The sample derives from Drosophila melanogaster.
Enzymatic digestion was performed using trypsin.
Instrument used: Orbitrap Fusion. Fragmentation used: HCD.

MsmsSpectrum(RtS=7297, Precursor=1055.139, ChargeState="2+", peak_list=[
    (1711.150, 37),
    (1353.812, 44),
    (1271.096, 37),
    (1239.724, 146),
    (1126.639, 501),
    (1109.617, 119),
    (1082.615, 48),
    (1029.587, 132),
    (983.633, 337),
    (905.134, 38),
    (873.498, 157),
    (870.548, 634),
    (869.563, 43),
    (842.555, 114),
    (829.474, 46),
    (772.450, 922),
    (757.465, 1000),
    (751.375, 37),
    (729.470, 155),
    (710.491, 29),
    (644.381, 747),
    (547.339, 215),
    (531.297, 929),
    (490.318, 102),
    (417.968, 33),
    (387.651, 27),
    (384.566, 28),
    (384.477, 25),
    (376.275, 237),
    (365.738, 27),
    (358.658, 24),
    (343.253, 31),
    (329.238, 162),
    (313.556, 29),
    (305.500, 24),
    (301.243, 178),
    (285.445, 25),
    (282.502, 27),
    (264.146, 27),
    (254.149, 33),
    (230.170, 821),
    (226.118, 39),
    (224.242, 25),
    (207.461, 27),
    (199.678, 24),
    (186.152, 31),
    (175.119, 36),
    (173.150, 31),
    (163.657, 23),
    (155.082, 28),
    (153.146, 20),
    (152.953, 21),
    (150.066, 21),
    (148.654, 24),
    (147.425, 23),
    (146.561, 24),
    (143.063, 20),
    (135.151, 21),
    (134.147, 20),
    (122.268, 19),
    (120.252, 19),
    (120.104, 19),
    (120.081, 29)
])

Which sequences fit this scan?
(tmt)-VSDLLILPGVTPQGNK(tmt)
ID confidence: 0.99

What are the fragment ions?
376.28 is y1 +K(tmt), 490.32 is y2 +N, 547.34 is y3 +G, 772.45 is y5 +PQ, 873.50 is y6 +T, 1029.59 is y8 +GV, 1126.64 is y9 +P, 1239.72 is y10 +L, 329.24 is b1 +(tmt)-V, 531.30 is b3 +SD, 644.38 is b4 +L, 757.47 is b5 +L, 870.55 is b6 +I, 983.63 is b7 +L, 1109.62 is y9-NH3, 301.24 is a1, 729.47 is a5, 842.56 is a6, 155.08 is int. PG, 226.12 is int. PQ, 254.15 is int. PGV, 230.17 is cleaved tag

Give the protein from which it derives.
RH61816p (Dmel\CG3091, Q9W503), residues 96 to 111.